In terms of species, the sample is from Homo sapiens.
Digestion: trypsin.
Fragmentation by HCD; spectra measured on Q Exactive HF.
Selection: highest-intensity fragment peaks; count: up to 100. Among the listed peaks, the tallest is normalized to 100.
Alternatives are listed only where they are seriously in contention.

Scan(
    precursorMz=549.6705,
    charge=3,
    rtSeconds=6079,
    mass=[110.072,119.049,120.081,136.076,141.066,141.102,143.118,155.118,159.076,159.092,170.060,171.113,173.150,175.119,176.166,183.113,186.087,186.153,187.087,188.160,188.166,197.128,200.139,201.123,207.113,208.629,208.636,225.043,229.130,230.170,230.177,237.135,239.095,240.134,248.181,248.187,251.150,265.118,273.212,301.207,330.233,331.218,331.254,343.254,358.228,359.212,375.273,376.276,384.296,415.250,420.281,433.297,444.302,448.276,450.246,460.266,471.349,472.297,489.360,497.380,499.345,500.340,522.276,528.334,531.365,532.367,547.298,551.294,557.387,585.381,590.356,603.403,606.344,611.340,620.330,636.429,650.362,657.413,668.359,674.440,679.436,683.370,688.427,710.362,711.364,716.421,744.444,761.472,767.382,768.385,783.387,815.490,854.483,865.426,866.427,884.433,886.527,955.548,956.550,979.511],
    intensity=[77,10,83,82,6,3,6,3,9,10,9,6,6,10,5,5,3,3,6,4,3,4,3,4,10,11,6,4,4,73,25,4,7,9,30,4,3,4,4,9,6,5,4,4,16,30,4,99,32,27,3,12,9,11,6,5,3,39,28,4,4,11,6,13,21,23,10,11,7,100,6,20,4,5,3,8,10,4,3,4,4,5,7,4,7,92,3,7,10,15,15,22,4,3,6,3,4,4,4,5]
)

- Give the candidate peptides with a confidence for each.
  (+229.16)-EILMVASANIK(+229.16)
Chance of being right: 99%
Close rivals: n/a

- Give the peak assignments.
  230.170 is intact tag, 331.218 is a1, 359.212 is b1, 376.276 is y1, 444.302 is a2, 471.349 is y2-H2O, 472.297 is b2, 489.360 is y2, 557.387 is a3, 585.381 is b3, 603.403 is y3, 657.413 is y4-NH3, 674.440 is y4, 688.427 is a4, 716.421 is b4, 744.444 is y5-NH3, 761.472 is y5, 815.490 is b5, 886.527 is b6, 955.548 is b7-H2O, 956.550 is b7-H2O iso1
Apparently also in the isolation window: (+229.16)-AFYGDTLVTGFAR [z=3] - 175.119 is y1, 448.276 is b2, 450.246 is y4, 551.294 is y5, 611.340 is b3, 650.362 is y6, 668.359 is b4, 783.387 is b5, 884.433 is b6